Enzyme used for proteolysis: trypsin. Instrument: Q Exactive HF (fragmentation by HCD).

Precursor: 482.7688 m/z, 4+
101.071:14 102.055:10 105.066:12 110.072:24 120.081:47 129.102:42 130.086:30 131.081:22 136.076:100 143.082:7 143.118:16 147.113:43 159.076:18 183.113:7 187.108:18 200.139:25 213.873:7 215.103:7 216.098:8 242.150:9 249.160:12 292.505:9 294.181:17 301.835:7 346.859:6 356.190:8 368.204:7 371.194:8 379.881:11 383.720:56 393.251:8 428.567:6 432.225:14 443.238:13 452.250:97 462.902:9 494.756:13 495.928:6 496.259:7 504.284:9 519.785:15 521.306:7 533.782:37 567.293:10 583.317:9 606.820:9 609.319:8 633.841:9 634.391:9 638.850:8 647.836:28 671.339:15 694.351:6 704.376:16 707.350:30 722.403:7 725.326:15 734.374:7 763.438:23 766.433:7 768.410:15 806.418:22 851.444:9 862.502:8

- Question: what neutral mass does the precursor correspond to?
  Taking the proton mass 1.00728 off the m/z and then multiplying by 4 gives 1927.046 Da.

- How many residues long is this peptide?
  The peptide is 15 residues long.

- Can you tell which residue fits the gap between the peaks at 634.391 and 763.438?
  The residue matching the gap of 129.047 is glutamate (E), residue mass 129.043.

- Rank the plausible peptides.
  RPRLQDHYVELQVFK
Assignment confidence: 0.99

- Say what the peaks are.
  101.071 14 Q immonium
102.055 10 E immonium
105.066 12 unassigned
110.072 24 H immonium
120.081 47 F immonium
129.102 42 y1-18
130.086 30 y1-17
131.081 22 unassigned
136.076 100 Y immonium
143.082 7 unassigned
143.118 16 unassigned
147.113 43 y1
159.076 18 unassigned
183.113 7 unassigned
187.108 18 unassigned
200.139 25 unassigned
213.873 7 unassigned
215.103 7 unassigned
216.098 8 unassigned
242.150 9 internal-LQ
249.160 12 unassigned
292.505 9 unassigned
294.181 17 y2
301.835 7 b7^3+
346.859 6 unassigned
356.190 8 b8^3+
368.204 7 unassigned
371.194 8 internal-ELQ
379.881 11 unassigned
383.720 56 b6^2+
393.251 8 y3
428.567 6 unassigned
432.225 14 b10^3+
443.238 13 b7-18^2+
452.250 97 b7^2+
462.902 9 unassigned
494.756 13 unassigned
495.928 6 unassigned
496.259 7 unassigned
504.284 9 y4-17
519.785 15 unassigned
521.306 7 y4
533.782 37 b8^2+
567.293 10 unassigned
583.317 9 b9^2+
606.820 9 unassigned
609.319 8 unassigned
633.841 9 unassigned
634.391 9 y5
638.850 8 unassigned
647.836 28 b10^2+
671.339 15 unassigned
694.351 6 y11-18^2+
704.376 16 b11^2+
707.350 30 unassigned
722.403 7 unassigned
725.326 15 unassigned
734.374 7 unassigned
763.438 23 y6
766.433 7 b6
768.410 15 b12^2+
806.418 22 unassigned
851.444 9 unassigned
862.502 8 y7

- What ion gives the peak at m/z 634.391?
  The peak at m/z 634.391 belongs to y5, i.e. the last 5 residues (LQVFK), charge 1+.